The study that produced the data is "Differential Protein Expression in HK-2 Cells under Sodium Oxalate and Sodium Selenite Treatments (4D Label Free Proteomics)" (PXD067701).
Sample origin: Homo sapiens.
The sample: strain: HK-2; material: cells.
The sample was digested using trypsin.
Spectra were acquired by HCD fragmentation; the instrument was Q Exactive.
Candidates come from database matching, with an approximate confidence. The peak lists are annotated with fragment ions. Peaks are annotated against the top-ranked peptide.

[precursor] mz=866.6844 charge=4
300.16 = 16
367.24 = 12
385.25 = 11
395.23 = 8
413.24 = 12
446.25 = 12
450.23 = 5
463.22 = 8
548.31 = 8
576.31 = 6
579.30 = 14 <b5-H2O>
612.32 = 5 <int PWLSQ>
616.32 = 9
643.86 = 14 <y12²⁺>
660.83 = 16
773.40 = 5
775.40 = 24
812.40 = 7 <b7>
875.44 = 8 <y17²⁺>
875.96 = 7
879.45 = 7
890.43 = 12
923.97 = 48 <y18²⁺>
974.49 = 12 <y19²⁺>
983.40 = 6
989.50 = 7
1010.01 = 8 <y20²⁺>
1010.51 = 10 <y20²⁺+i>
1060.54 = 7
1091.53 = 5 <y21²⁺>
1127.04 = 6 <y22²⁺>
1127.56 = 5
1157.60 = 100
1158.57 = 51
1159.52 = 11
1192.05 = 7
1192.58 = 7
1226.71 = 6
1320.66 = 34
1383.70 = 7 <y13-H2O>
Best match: AEPWLSQPASGSAYATPGAYGDIRPSAASWVGSR, probability 0.60